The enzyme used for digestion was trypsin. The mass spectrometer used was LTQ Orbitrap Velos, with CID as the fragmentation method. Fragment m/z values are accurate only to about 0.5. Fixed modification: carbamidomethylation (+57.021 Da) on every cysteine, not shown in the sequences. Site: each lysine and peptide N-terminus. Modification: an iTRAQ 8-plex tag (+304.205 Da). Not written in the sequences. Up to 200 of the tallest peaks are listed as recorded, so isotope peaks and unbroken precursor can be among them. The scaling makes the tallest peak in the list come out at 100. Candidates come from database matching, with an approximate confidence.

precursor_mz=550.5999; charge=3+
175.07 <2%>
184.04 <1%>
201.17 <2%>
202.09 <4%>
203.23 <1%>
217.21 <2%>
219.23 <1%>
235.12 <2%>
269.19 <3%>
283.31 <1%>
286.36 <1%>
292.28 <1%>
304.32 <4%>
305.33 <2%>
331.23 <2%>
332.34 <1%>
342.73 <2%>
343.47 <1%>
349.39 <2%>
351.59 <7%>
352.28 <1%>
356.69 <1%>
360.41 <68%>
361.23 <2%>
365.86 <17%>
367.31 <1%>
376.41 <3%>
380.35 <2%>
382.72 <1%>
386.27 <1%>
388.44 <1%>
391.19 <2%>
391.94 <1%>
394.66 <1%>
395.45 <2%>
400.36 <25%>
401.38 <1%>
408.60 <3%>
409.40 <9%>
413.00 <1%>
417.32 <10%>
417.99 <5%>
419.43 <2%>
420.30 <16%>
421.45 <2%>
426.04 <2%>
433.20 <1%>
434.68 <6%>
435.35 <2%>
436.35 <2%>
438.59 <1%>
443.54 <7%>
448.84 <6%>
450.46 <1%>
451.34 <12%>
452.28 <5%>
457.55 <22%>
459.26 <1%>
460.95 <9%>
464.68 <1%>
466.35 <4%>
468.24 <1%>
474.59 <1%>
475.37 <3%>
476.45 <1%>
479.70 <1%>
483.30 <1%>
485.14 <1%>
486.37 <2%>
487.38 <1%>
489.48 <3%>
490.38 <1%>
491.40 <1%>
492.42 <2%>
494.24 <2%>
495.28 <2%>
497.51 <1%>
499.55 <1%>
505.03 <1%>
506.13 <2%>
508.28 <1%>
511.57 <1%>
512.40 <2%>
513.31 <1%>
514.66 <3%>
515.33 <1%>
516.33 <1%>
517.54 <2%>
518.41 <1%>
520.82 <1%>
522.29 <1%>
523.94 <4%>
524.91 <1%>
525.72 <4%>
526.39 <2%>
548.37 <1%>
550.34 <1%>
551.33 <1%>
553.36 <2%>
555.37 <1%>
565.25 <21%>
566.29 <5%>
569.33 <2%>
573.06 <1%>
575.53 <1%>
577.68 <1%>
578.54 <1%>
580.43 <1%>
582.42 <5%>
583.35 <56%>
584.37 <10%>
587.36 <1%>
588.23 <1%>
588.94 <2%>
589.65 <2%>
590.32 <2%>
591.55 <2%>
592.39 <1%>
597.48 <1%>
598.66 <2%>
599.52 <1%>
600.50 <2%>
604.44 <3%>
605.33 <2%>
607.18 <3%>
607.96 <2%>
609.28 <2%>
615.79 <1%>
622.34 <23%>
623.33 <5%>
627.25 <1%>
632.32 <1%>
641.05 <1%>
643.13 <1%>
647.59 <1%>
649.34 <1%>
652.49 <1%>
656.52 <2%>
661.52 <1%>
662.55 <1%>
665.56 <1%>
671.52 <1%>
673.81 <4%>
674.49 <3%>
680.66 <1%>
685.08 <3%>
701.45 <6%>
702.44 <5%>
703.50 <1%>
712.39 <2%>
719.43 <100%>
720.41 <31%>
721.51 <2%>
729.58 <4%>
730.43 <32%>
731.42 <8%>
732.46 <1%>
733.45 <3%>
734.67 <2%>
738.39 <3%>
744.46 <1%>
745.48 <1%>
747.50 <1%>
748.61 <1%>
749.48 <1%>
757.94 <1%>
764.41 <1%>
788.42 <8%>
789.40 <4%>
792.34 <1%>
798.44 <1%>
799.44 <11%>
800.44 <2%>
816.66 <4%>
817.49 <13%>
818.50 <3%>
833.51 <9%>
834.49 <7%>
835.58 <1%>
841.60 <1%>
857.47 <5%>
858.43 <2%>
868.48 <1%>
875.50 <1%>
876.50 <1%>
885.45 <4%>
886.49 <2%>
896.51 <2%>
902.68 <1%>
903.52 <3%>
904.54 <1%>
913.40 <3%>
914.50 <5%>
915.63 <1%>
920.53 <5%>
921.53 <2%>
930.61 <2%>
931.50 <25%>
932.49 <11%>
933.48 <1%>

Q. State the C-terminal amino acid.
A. Arginine [R].

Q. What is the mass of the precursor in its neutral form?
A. It comes to 1648.778 Da, via (m/z − 1.00728) × 3.

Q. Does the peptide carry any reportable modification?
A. No modification to report.

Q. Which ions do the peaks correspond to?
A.
451.34	y3 +FER
565.25	y4 +N
622.34	y5 +G
719.43	y6 +P
360.41	y6²⁺
833.51	y7 +N
417.32	y7²⁺
920.53	y8 +S
460.95	y8²⁺
420.30	b1 +D
583.35	b2 +Y
730.43	b3 +F
365.86	b3²⁺
817.49	b4 +S
409.40	b4²⁺
931.50	b5 +N
799.44	b4-H2O
457.55	b5-H2O²⁺
421.45	b1 13C
452.28	y3 13C
566.29	y4 13C
584.37	b2 13C
623.33	y5 13C
720.41	y6 13C
731.42	b3 13C
800.44	b4-H2O 13C
818.50	b4 13C
921.53	y8 13C
932.49	b5 13C

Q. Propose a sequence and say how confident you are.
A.
- DYFSNPGNFER (99%)

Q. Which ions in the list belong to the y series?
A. y3, y4, y5, y6, y7 and y8.

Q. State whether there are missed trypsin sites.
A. The peptide contains none.